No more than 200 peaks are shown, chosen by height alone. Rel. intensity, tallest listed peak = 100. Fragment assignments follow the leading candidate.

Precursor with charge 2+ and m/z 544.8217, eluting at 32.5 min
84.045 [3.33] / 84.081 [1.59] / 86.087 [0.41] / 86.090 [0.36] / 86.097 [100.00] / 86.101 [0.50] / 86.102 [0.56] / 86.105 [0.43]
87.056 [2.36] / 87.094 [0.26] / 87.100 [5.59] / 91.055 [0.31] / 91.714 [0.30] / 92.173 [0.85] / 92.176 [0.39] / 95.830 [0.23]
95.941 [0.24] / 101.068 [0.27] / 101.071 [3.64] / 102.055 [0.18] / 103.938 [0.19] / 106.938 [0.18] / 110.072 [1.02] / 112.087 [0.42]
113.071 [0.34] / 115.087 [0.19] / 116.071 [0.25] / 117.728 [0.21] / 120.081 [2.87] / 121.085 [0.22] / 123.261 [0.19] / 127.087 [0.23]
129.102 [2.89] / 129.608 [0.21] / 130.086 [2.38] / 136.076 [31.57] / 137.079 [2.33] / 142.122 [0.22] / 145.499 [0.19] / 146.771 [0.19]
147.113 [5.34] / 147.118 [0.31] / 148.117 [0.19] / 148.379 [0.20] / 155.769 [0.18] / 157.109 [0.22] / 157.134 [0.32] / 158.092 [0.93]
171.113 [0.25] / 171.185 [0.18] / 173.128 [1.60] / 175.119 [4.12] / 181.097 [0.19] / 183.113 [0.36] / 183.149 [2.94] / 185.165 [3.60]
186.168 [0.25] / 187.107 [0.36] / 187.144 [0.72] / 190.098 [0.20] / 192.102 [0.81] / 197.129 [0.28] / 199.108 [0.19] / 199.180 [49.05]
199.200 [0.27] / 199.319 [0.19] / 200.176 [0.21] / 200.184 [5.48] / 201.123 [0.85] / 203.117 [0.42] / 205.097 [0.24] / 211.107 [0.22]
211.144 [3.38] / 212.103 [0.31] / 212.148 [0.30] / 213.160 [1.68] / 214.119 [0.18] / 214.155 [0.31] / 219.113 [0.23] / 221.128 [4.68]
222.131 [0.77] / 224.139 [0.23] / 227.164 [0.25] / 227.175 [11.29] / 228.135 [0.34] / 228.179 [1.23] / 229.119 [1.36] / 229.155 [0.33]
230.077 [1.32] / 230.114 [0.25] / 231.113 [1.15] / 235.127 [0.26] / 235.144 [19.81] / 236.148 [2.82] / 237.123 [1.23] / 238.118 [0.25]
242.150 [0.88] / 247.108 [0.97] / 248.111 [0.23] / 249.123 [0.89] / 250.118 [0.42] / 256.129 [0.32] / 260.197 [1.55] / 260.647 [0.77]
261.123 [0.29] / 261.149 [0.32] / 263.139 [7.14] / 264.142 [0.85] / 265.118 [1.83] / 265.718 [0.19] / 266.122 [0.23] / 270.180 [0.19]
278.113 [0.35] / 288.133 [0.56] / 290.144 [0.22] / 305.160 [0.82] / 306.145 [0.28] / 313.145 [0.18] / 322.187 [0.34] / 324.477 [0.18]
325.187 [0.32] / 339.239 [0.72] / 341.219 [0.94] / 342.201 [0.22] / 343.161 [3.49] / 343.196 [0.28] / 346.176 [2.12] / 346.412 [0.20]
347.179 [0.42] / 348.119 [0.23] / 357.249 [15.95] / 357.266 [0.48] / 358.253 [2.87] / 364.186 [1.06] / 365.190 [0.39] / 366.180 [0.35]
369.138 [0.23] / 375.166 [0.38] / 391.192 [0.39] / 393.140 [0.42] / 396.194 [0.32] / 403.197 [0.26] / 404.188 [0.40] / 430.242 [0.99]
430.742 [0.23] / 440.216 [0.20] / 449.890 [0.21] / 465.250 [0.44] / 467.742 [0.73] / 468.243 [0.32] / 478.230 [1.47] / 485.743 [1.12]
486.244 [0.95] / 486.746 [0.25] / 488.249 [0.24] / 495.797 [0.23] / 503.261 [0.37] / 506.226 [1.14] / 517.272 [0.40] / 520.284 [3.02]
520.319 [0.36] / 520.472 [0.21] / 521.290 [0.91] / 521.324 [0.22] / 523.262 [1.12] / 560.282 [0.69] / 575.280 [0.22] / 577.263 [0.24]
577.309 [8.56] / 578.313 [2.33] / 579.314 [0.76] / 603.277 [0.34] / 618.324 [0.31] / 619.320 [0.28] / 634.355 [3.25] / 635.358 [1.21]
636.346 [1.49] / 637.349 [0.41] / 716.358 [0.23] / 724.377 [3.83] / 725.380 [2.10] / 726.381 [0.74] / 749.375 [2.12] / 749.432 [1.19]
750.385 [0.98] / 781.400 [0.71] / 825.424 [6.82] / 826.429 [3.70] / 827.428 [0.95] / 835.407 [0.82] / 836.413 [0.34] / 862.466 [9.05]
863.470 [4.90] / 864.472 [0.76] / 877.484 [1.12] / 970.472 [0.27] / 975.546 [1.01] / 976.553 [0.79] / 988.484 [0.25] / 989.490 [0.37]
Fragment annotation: y1 +K at 147.113 | y2 +I at 260.197 | y3 +P at 357.249 | y5 +NY at 634.355 | y6 +D at 749.375 | y7 +L at 862.466 | y8 +I at 975.546 | b2 +II at 227.175 | y1-H2O at 129.102 | y1-NH3 at 130.086 | y3-H2O at 339.239 | a2 at 199.180 | int PI-CO at 183.149 | int LD-CO at 201.123 | int PI at 211.144 | int LD at 229.119 | int DN at 230.077 | int NY-CO at 250.118 | int YP at 261.123 | int NY at 278.113 | int ILD at 342.201 | int LDN at 343.161 | int NYP at 375.166 | int DNY at 393.140 | int NYPI at 488.249 | int LDNY at 506.226 | K-NH3 immonium at 84.081 | L/I immonium at 86.097 | N immonium at 87.056 | Y immonium at 136.076 | Y immonium iso1 at 137.079 | y1 iso1 at 148.117 | int PI iso1 at 212.148 | b2 iso1 at 228.179 | y3 iso1 at 358.253 | y5 iso1 at 635.358 | y6 iso1 at 750.385 | y7 iso1 at 863.470 | y7 iso2 at 864.472 | y8 iso1 at 976.553
Assignment: IILDNYPIK [firm, 99%]
Elemental formula: C52H85N11O14
Monoisotopic mass: 1087.6277 Da
Precursor error: +1.0 ppm
Matched intensity: 63%
Bond coverage: 7 of 8
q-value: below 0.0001
Residues whose order the peaks leave open: N5-Y6
Likely also present: VYTFGPTFR (2+, m/z 544.28): y1 at 175.119 | b2 at 263.139 | y2 at 322.187 | b3 at 364.186 | y4 at 520.284 | y5 at 577.309 | y6 at 724.377 | y7 at 825.424 | y8 at 988.484

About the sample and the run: The sample was sourced from Aliivibrio salmonicida LFI1238. Experimental condition: strain: LFI1238; medium: minimal medium with 1% beta-chitin as sole carbon source; time: mid-exponential phase. Protease for the digest: trypsin. Instrument used: Q Exactive. Fragmentation used: HCD.